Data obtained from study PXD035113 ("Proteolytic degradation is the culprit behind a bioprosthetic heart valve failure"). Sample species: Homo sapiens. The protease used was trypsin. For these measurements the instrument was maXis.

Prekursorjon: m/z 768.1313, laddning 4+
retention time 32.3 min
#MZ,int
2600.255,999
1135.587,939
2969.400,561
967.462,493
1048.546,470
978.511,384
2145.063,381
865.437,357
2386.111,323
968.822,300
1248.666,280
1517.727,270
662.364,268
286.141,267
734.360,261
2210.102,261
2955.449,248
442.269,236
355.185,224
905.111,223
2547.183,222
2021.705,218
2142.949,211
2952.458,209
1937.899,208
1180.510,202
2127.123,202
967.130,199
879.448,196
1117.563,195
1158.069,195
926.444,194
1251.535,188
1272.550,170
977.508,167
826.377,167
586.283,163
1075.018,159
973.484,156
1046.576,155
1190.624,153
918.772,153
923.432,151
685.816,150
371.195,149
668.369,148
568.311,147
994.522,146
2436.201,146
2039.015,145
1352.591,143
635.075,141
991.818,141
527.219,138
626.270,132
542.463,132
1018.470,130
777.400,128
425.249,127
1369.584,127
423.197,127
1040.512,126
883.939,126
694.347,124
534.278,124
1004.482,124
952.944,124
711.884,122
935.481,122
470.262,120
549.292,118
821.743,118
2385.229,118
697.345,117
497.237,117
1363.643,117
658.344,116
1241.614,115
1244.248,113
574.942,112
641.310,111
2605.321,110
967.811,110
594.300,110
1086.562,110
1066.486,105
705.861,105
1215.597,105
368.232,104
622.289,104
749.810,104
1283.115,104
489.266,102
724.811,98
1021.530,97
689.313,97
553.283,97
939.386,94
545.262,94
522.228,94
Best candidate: VADALTNAVAHVDDM[Oxidation]PNALSALSDLH[Carbamidomethyl]AHK
ID confidence: 15%
Also possible: VADALTNAVAHVDDM[Oxidation]PNALSALSDLHAH[Carbamidomethyl]K (15%)
Observed mass: 3068.496 Da
Fragment matches for the leading candidate: [(549.29, "y4"), (662.36, "y5"), (777.40, "y6"), (977.51, "y8"), (489.27, "y8++"), (1048.55, "y9"), (1135.59, "y10"), (1248.67, "y11"), (2600.26, "y24"), (905.11, "y25+++"), (967.13, "y27+++"), (286.14, "b3"), (470.26, "b5"), (1117.56, "y10-H2O"), (1241.61, "y23-NH3++"), (2952.46, "y28-H2O"), (442.27, "a5"), (371.20, "int ADAL"), (423.20, "int DLH[Carbamidomethyl]"), (967.46, "y27+++ M+1")]